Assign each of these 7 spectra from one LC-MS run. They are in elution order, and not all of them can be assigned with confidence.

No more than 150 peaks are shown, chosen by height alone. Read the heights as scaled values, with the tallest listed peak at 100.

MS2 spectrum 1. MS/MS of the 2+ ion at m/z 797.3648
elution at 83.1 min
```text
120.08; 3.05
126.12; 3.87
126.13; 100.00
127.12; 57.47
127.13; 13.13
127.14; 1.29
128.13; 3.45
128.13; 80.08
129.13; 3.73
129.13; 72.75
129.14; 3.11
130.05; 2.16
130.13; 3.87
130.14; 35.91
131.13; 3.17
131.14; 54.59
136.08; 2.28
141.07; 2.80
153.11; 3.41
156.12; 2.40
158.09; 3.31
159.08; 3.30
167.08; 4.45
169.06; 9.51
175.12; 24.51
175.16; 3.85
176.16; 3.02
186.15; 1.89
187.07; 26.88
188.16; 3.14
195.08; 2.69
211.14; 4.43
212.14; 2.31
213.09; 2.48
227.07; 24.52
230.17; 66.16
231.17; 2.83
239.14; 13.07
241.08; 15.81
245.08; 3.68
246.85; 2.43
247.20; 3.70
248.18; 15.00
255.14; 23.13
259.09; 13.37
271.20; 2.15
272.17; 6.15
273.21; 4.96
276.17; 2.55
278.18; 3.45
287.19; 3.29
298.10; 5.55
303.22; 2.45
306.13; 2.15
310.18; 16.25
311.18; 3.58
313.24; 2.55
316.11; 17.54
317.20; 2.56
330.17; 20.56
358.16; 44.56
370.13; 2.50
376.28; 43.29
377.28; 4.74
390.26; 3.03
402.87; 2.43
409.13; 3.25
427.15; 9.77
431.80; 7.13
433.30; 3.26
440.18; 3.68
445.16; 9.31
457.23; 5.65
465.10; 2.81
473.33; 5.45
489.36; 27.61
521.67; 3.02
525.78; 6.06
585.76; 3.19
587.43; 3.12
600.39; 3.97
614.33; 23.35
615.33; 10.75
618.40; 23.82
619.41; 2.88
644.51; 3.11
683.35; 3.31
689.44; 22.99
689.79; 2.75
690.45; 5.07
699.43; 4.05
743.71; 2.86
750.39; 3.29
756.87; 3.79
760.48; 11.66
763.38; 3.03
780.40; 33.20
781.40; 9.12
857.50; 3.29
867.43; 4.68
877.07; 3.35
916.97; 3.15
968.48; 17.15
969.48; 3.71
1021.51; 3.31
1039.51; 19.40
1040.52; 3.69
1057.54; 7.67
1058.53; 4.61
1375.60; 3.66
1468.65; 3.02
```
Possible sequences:
#1 (+42.01)-SDLVATSPS(+79.97)PSSAPR (confidence 85%)
#2 (+42.01)-SDLVATS(+79.97)PSPSSAPR (confidence 10%)
Chemical formula: C63H105N18O28P; Error: +4.2 ppm; Measured neutral mass: 1592.715 Da
Interpreted peaks under the best match:
y1 +R	175.12
y2 +P	272.17
y6	614.33
b2 +(+42.01)-SD	245.08
b3 +L	358.16
b4 +V	457.23
y1-NH3	158.09
y2-NH3	255.14
y7-H3PO4	683.35
y8-H3PO4	780.40
y9-H3PO4	867.43
y10-H3PO4	968.48
y11-H3PO4	1039.51
b2-H2O	227.07
a3	330.17
reporter ion	126.12
reporter ion	126.13
reporter ion	127.12
reporter ion	127.13
reporter ion	127.14
reporter ion	128.13
reporter ion	128.13
reporter ion	129.13
reporter ion	129.13
reporter ion	129.14
reporter ion	130.13
reporter ion	130.14
reporter ion	131.13
reporter ion	131.14
y6 13C	615.33
y8-H3PO4 13C	781.40
y10-H3PO4 13C	969.48
y11-H3PO4 13C	1040.52

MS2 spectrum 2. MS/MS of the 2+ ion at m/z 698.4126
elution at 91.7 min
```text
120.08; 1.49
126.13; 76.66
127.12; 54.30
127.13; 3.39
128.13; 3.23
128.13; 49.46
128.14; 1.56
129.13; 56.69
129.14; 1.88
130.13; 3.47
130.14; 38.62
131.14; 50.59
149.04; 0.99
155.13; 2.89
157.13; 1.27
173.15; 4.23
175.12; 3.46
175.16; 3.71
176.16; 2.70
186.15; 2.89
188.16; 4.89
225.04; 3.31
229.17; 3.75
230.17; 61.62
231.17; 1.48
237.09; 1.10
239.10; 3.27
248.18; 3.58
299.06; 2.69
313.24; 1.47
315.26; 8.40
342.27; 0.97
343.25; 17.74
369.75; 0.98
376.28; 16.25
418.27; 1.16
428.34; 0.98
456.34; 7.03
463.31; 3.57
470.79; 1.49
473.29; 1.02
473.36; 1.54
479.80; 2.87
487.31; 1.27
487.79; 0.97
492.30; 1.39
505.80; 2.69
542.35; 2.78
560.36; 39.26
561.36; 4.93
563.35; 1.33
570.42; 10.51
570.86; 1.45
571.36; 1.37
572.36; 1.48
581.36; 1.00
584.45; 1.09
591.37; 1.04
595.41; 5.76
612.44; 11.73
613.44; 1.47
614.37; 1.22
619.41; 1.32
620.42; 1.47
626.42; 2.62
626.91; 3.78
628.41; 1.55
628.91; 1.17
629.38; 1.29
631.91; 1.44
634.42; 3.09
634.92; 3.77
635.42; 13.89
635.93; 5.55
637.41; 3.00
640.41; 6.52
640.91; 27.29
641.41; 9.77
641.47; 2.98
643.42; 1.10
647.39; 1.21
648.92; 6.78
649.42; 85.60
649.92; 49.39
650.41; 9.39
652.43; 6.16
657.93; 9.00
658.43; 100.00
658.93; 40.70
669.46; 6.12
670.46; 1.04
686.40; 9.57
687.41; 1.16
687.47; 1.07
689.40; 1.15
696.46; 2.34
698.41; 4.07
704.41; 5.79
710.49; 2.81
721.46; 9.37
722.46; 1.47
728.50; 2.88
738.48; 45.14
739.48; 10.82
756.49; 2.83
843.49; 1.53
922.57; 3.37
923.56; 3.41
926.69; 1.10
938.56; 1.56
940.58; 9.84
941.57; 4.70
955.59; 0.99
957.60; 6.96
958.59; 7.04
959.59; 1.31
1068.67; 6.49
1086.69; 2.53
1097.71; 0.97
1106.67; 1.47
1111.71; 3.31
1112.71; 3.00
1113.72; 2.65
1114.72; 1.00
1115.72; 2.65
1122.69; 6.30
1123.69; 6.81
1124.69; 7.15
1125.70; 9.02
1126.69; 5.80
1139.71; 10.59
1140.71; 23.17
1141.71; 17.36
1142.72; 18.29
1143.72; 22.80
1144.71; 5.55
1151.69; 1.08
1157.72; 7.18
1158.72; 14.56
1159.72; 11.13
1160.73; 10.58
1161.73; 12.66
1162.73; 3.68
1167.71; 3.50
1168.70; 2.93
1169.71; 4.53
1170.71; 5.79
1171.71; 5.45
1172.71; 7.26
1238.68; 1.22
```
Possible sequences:
#1 (+229.16)-ILRGS(+79.97)PSK(+229.16) (confidence 99%)
Chemical formula: C53[13C]8H109N14[15N]2O18P; Error: +3.9 ppm; Measured neutral mass: 1394.811 Da
Interpreted peaks:
y1 +K(+229.16)	376.28
y2 +S	463.31
y3 +P	560.36
b1 +(+229.16)-I	343.25
b2 +L	456.34
b3 +R	612.44
b4 +G	669.46
y3-H2O	542.35
y4-H3PO4	629.38
y5-H3PO4	686.40
y7-H3PO4	955.59
b3-NH3	595.41
b4-NH3	652.43
b5-H3PO4	738.48
b5-H3PO4++	369.75
b6-H3PO4++	418.27
b7-H3PO4	922.57
a1	315.26
a2	428.34
a3	584.45
a4	641.47
p-H3PO4++	649.42
p-H2O++	689.40
p++	698.41
whole tag	230.17
reporter ion	126.13
reporter ion	127.12
reporter ion	127.13
reporter ion	128.13
reporter ion	128.13
reporter ion	128.14
reporter ion	129.13
reporter ion	129.14
reporter ion	130.13
reporter ion	130.14
reporter ion	131.14
whole tag 13C	231.17
y3 13C	561.36
b3 13C	613.44
p-H3PO4++ 13C	649.92
p-H3PO4++ 13C2	650.41
b4 13C	670.46
y5-H3PO4 13C	687.41

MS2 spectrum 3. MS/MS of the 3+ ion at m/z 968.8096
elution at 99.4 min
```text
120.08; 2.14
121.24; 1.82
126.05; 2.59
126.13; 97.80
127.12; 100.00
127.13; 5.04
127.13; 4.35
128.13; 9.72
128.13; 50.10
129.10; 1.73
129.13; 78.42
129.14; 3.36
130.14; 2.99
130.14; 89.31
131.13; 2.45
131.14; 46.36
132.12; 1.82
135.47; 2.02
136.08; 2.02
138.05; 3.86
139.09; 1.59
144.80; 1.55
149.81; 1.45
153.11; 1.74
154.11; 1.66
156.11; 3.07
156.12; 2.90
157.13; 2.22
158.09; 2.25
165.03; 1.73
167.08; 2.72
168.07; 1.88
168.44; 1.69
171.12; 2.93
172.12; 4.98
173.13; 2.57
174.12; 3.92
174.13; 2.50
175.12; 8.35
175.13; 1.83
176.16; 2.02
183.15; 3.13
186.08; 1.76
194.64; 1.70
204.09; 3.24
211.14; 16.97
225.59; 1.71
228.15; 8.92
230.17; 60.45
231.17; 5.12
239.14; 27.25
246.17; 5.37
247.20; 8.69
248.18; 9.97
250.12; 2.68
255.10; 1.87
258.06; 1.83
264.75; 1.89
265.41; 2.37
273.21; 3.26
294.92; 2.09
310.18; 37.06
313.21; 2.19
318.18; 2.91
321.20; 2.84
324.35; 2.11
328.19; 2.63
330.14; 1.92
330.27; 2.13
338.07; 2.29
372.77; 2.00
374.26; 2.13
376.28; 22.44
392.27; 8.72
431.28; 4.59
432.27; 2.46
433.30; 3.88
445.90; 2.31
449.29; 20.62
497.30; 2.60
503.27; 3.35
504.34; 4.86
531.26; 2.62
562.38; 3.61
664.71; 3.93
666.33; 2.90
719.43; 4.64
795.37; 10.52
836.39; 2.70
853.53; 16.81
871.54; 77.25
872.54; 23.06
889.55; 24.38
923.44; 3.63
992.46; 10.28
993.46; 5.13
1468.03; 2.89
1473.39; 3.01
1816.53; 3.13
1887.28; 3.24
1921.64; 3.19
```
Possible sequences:
#1 (+229.16)-GESYEQS(+79.97)PITGGGSIGEGGINTQK(+229.16) (confidence 80%)
#2 (+229.16)-GESYEQSPITGGGS(+79.97)IGEGGINTQK(+229.16) (confidence 5%)
#3 none of these (confidence 15%)
Measured neutral mass: 2903.407 Da
Interpreted peaks under the best match:
y1 +K(+229.16)	376.28
y2 +Q	504.34
y4 +NT	719.43
b3 +(+229.16)-GES	503.27
b4 +Y	666.33
b5 +E	795.37
b6 +Q	923.44
b7-H3PO4	992.46
imm. Y	136.08
whole tag	230.17
reporter ion	126.13
reporter ion	127.12
reporter ion	127.13
reporter ion	127.13
reporter ion	128.13
reporter ion	128.13
reporter ion	129.13
reporter ion	129.14
reporter ion	130.14
reporter ion	130.14
reporter ion	131.13
reporter ion	131.14
whole tag 13C	231.17
b7-H3PO4 13C	993.46

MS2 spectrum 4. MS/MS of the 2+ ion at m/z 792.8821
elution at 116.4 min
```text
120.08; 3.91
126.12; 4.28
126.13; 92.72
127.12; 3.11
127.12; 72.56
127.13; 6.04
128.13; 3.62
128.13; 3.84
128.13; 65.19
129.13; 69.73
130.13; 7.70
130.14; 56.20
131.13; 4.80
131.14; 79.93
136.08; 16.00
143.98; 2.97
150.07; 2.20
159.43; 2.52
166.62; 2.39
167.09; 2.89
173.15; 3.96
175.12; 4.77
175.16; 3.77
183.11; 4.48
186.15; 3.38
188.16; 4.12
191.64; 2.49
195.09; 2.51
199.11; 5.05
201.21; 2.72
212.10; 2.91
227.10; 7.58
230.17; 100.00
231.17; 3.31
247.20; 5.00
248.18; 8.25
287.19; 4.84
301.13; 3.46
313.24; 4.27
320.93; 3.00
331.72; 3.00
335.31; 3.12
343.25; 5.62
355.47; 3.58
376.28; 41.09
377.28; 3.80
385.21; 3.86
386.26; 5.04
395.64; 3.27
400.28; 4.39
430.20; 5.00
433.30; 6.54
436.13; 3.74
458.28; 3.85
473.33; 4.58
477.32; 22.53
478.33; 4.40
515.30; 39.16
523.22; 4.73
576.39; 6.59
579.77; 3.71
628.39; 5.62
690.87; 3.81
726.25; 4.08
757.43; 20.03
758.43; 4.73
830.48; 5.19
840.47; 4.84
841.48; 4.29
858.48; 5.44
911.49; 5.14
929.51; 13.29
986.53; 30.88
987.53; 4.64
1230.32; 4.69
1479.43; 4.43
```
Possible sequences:
#1 (+229.16)-GLDIETAGHYT(+79.97)V (confidence 50%)
#2 (+229.16)-GLDIETAGHY(+79.97)TV (confidence 45%)
Measured neutral mass: 1583.750 Da
Interpreted peaks under the best match:
b1 +(+229.16)-G	287.19
b2 +L	400.28
b3 +D	515.30
b4 +I	628.39
b5 +E	757.43
b6 +T	858.48
b7 +A	929.51
b8 +G	986.53
b6-H2O	840.47
imm. Y	136.08
whole tag	230.17
reporter ion	126.12
reporter ion	126.13
reporter ion	127.12
reporter ion	127.12
reporter ion	127.13
reporter ion	128.13
reporter ion	128.13
reporter ion	128.13
reporter ion	129.13
reporter ion	130.13
reporter ion	130.14
reporter ion	131.13
reporter ion	131.14
whole tag 13C	231.17
b5 13C	758.43
b6-H2O 13C	841.48
b8 13C	987.53

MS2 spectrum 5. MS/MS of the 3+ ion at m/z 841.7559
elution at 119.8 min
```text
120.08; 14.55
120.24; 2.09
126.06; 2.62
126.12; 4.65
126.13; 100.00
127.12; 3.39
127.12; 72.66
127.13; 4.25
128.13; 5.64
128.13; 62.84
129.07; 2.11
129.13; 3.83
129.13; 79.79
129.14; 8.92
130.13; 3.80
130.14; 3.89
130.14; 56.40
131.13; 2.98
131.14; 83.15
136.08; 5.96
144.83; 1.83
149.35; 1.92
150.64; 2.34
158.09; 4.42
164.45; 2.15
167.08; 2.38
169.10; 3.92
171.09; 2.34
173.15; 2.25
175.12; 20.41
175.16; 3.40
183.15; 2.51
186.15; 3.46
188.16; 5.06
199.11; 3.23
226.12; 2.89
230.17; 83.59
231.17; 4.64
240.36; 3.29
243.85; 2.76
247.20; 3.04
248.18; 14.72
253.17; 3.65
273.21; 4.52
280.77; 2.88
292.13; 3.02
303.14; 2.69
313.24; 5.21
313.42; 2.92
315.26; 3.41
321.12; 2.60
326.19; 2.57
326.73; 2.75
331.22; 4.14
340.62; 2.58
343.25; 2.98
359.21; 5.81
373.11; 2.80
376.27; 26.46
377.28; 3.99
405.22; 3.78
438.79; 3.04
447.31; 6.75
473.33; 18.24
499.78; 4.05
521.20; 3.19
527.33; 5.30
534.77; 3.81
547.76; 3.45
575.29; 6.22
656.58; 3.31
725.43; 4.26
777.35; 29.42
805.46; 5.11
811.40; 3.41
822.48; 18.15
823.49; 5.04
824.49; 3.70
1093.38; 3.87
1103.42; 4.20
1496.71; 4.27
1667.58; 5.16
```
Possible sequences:
#1 (+229.16)-ETDSDLRNS(+79.97)FLNPPTPAIAR (confidence 90%)
Chemical formula: C103[13C]4H173N29[15N]O38P; Error: +3.5 ppm; Measured neutral mass: 2522.246 Da
Interpreted peaks:
y1 +R	175.12
y5	527.33
y7 +PT	725.43
y8 +P	822.48
b1 +(+229.16)-E	359.21
b3 +TD	575.29
b5 +SD	777.35
y1-NH3	158.09
y8-NH3	805.46
a1	331.22
imm. F	120.08
whole tag	230.17
reporter ion	126.12
reporter ion	126.13
reporter ion	127.12
reporter ion	127.12
reporter ion	127.13
reporter ion	128.13
reporter ion	128.13
reporter ion	129.13
reporter ion	129.13
reporter ion	129.14
reporter ion	130.13
reporter ion	130.14
reporter ion	130.14
reporter ion	131.13
reporter ion	131.14
whole tag 13C	231.17
y8 13C	823.49
y8 13C2	824.49

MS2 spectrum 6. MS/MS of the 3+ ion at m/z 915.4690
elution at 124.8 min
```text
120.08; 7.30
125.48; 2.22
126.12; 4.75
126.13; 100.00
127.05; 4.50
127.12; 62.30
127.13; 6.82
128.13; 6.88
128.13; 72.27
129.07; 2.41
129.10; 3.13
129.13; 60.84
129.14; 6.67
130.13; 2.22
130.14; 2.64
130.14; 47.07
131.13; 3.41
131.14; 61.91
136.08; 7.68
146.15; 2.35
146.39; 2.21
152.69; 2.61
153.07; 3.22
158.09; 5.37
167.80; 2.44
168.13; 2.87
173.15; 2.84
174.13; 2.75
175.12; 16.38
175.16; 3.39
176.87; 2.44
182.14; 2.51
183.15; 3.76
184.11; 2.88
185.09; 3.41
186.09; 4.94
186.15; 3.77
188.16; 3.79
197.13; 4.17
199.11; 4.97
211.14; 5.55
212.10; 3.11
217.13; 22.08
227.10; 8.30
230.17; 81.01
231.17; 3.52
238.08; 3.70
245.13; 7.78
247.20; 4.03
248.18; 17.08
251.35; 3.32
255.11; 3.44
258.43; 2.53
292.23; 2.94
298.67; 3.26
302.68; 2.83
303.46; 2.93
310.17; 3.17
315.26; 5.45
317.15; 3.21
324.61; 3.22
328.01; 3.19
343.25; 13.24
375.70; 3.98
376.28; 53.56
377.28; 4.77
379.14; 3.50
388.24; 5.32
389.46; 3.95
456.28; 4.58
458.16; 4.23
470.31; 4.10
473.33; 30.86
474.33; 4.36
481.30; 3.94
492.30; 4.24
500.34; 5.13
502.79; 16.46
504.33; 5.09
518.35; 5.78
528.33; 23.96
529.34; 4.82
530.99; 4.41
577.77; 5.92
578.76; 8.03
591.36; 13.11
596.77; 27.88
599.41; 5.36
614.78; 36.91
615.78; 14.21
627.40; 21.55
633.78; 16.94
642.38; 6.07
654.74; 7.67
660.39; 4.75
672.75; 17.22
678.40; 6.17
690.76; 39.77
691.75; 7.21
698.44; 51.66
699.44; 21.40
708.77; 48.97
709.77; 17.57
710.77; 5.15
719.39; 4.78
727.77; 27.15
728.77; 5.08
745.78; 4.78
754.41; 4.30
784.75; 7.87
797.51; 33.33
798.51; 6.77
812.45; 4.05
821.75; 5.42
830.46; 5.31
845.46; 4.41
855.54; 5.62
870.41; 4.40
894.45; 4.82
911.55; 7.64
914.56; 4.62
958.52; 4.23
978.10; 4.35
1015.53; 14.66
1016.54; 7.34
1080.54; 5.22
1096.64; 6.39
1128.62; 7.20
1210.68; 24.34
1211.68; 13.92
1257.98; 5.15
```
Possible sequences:
#1 (+229.16)-IGQVAVGGAGGNPFLGQS(+79.97)M(+15.99)SSQK(+229.16) (confidence 85%)
#2 (+229.16)-IGQVAVGGAGGNPFLGQSM(+15.99)S(+79.97)SQK(+229.16) (confidence 15%)
Chemical formula: C109[13C]8H193N30[15N]2O39PS; Error: +3.0 ppm; Measured neutral mass: 2743.385 Da
Interpreted peaks under the best match:
y1 +K(+229.16)	376.28
y2 +Q	504.33
y3 +S	591.36
y4 +S	678.40
b1 +(+229.16)-I	343.25
b3 +GQ	528.33
b4 +V	627.40
b5 +A	698.44
b6 +V	797.51
b8 +GG	911.55
b11 +AGG	1096.64
b12 +N	1210.68
y4-H2O	660.39
y6-H3PO4	894.45
a1	315.26
a3	500.34
a4	599.41
internal GGA	186.09
imm. F	120.08
whole tag	230.17
reporter ion	126.12
reporter ion	126.13
reporter ion	127.12
reporter ion	127.13
reporter ion	128.13
reporter ion	128.13
reporter ion	129.13
reporter ion	129.14
reporter ion	130.13
reporter ion	130.14
reporter ion	130.14
reporter ion	131.13
reporter ion	131.14
whole tag 13C	231.17
y1 13C	377.28
b3 13C	529.34
b5 13C	699.44
b6 13C	798.51
b12 13C	1211.68

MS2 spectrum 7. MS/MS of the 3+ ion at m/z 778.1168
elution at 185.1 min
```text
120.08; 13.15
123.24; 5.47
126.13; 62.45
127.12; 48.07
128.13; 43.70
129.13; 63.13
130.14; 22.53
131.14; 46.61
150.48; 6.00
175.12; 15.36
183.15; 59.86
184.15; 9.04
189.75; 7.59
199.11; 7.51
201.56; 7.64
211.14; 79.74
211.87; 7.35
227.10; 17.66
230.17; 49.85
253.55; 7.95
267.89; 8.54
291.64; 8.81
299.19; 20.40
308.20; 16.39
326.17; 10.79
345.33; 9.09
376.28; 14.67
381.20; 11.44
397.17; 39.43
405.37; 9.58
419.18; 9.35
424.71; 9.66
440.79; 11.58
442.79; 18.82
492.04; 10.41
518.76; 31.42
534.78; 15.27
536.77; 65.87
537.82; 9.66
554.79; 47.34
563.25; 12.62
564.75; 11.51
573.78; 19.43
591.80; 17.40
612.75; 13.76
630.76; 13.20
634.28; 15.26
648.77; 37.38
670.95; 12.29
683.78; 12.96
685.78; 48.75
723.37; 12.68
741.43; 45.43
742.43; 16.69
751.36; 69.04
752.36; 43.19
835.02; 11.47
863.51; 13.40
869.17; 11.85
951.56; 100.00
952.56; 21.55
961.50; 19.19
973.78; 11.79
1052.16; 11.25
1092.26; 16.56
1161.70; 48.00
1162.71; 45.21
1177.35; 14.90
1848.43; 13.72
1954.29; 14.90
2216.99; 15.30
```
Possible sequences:
#1 (+229.16)-S(+79.97)PSAVPLPLPLPLPEVAGIR (confidence 90%)
Chemical formula: C103[13C]4H180N24[15N]O30P; Error: +5.0 ppm; Measured neutral mass: 2331.329 Da
Interpreted peaks:
y1 +R	175.12
y7	741.43
y9 +PL	951.56
y11 +PL	1161.70
b1 +(+229.16)-S(+79.97)	397.17
b5	751.36
b7 +PL	961.50
b3-H2O	563.25
b4-H2O	634.28
b7-H3PO4	863.51
a5	723.37
internal PLP	308.20
internal PEV	326.17
whole tag	230.17
reporter ion	126.13
reporter ion	127.12
reporter ion	128.13
reporter ion	129.13
reporter ion	130.14
reporter ion	131.14
y7 13C	742.43
b5 13C	752.36
y9 13C	952.56
y11 13C	1162.71

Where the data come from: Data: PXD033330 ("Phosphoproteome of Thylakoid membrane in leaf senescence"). The sample originates from Arabidopsis thaliana. The study asks how the thylakoid kinase STN7 affects leaf senescence in Arabidopsis. Thylakoid membrane proteomes and phosphoproteomes from wild type and stn7 mutant leaves across senescence were compared using 6-plex TMT labelling, with all conditions mixed in each run. Thylakoid membrane proteins digested, TMT 6-plex labelled, mid-pH RPLC fractionated (24 concatenated fractions, 12 combined for Fe3+-NTA IMAC phosphopeptide enrichment); nanoLC (100 cm C18, 240 min gradient) Q Exactive HCD data-dependent acquisition. Digest: trypsin. Measurements were performed with Q Exactive as the instrument.